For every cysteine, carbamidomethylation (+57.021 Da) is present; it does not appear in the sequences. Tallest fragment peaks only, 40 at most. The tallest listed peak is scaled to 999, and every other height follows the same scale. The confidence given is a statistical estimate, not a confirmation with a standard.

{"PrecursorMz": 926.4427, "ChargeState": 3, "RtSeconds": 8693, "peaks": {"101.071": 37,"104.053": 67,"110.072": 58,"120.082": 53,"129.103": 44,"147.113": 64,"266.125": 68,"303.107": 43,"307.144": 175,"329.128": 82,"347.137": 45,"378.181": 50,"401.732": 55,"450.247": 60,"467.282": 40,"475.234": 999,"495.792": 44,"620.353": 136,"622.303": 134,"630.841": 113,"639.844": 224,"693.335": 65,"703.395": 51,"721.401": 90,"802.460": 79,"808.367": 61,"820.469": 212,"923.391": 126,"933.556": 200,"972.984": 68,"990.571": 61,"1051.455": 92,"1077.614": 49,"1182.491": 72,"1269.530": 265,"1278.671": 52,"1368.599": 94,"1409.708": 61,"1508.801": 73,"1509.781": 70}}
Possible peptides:
1. HQALGITVLGSNSMVSMQDDAFPACK (99%)
Formula: C117H189N33O39S3
Matched intensity: 95%
Bond coverage: 21 of 25
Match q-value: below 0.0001
Stretches of unproven order: H1-Q2, A3-L4, G5-I6, N12-S13
Explained peaks:
* 147.11 = y1
* 307.14 = y2
* 378.18 = y3
* 475.23 = y4
* 622.30 = y5
* 693.34 = y6
* 808.37 = y7
* 923.39 = y8
* 1051.46 = y9
* 1182.49 = y10
* 1269.53 = y11
* 1368.60 = y12
* 266.13 = b2
* 450.25 = b4
* 620.35 = b6
* 721.40 = b7
* 820.47 = b8
* 933.56 = b9
* 467.28 = b9^2
* 990.57 = b10
* 495.79 = b10^2
* 1077.61 = b11
* 1278.67 = b13
* 639.84 = b13^2
* 1508.80 = b15
* 129.10 = y1-18
* 703.40 = b7-18
* 802.46 = b8-18
* 401.73 = b8-18^2
* 630.84 = b13-18^2
* 329.13 = internal PAC
* 347.14 = internal SMQ
* 101.07 = immonium Q
* 104.05 = immonium M
* 110.07 = immonium H
* 120.08 = immonium F

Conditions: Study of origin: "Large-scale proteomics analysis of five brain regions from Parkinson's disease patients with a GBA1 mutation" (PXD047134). Source organism: Homo sapiens. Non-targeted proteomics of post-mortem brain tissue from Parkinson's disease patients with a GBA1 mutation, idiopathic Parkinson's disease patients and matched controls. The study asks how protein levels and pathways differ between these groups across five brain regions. Sample conditions: material: brain tissue; clinical group: idiopathic Parkinson's disease. The proteins were cleaved with trypsin. MS/MS on Q Exactive HF, fragmentation by HCD.